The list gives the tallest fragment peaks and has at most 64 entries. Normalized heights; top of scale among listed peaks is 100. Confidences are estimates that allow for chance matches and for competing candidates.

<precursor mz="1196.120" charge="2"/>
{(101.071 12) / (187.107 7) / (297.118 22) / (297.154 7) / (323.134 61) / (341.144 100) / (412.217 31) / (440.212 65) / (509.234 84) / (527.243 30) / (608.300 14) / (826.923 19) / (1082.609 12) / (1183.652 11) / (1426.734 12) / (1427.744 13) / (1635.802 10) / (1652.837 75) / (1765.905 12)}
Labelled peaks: 1082.609 (y8); 1183.652 (y9 +T); 1426.734 (y12 +GGE); 1652.837 (y14 +PE); 826.923 (y14²⁺); 1765.905 (y15 +L); 341.144 (b3 +[Gln->pyro-Glu]-QTQ); 440.212 (b4 +V); 527.243 (b5 +S); 1635.802 (y14-NH3); 323.134 (b3-H2O); 509.234 (b5-H2O); 608.300 (b6-H2O); 412.217 (a4); 187.107 (int. VS); 101.071 (Q immonium); 1427.744 (y12 iso1)
Proposed sequence: [Gln->pyro-Glu]-QTQVSVLPEGGETPLFRQFFK
Estimated confidence: 0.90
Modified residues: cyclisation to pyroglutamate on the N-terminus
Monoisotopic mass: 2390.2270 Da
From protein: Gelsolin (GSN, Q28372)
Residues: 323-343
Taxon: Equus caballus
Residues whose order the peaks leave open: Q1-Q3, P8-E9, G10-E12, P14-K21

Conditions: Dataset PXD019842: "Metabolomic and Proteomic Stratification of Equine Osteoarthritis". Source species: Equus caballus. Sample details: material: synovial fluid; extract: ProteoMiner depleted. The proteins underwent trypsin digestion. Measurements were performed with Q Exactive as the instrument.